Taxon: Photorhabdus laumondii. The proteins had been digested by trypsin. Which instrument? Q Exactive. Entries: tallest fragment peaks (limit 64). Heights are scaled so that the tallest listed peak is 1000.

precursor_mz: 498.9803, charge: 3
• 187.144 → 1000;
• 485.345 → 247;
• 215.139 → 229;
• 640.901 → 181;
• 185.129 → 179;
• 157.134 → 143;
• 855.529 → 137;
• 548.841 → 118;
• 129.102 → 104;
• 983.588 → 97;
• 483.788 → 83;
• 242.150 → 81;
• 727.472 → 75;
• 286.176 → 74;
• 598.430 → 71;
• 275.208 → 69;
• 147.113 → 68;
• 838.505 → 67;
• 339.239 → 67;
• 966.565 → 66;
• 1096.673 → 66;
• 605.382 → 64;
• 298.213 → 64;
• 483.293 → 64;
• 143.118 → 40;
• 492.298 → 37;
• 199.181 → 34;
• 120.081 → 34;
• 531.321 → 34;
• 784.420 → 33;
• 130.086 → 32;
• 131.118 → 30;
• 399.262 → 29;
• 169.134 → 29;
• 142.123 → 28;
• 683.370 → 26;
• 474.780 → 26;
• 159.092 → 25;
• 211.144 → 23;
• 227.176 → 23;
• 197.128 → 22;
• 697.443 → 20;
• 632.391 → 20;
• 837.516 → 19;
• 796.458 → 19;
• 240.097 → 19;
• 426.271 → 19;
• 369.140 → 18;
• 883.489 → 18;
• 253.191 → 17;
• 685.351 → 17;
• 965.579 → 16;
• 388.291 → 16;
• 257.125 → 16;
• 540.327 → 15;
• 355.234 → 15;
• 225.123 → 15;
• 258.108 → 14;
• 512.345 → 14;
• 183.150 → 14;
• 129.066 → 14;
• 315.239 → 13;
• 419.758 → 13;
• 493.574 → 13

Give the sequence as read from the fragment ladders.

The neutral mass of the precursor (m/z 498.9803, 3+) is 1493.919 Da.

y series, C-terminal end first, starting from the mass of water plus a proton (19.018):
y1 147.113: +128.095 = K
y2 275.208: +128.095 = K
y3 388.291: +113.083 = L/I
y4 485.345: +97.054 = P
y5 598.430: +113.085 = L/I
y6 727.472: +129.042 = E
y7 855.529: +128.057 = Q
y8 983.588: +128.059 = Q
y9 1096.673: +113.085 = L/I
Last y -> MH+ (whole peptide): 398.25 = a gap (residues unknown)

b ladder, read from the N-terminal end, beginning with a proton (1.007):
b2 215.139: +214.132 = a gap consistent with L/I + T
b3 286.176: +71.037 = A
b4 399.262: +113.086 = L/I
b5 512.345: +113.083 = L/I

Combined: [214.132 Da]ALLQQELPLKK. These steps give only the mass of each gap. Any L could be I.

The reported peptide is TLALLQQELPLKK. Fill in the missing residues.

214.132 Da is TL, whose residues add up to 214.132.
Peptide mass: 1493.918 Da (calculated).

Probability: 0.99
Fragment assignments: {"y1": 147.113, "y2": 275.208, "y3": 388.291, "y4": 485.345, "y5": 598.430, "y6": 727.472, "y7": 855.529, "y8": 983.588, "y8^2": 492.298, "y9": 1096.673, "y9^2": 548.841, "y10^2": 605.382, "y11^2": 640.901, "y12^2": 697.443, "b2": 215.139, "b3": 286.176, "b4": 399.262, "b5": 512.345, "y1-H2O": 129.102, "y1-NH3": 130.086, "y6-H2O^2": 355.234, "y7-H2O": 837.516, "y7-NH3": 838.505, "y7-NH3^2": 419.758, "y8-H2O": 965.579, "y8-NH3": 966.565, "y8-H2O^2": 483.293, "y8-NH3^2": 483.788, "y9-NH3^2": 540.327, "y11-NH3^2": 632.391, "b2-H2O": 197.128, "a2": 187.144, "internal LA-CO": 157.134, "internal LP-CO": 183.150, "internal LA": 185.129, "internal LL-CO": 199.181, "internal LP": 211.144, "internal LL": 227.176, "internal QE-H2O": 240.097, "internal LQ": 242.150, "internal QQ": 257.125, "internal QE": 258.108, "internal LAL": 298.213, "internal PLK": 339.239, "internal ALLQ": 426.271}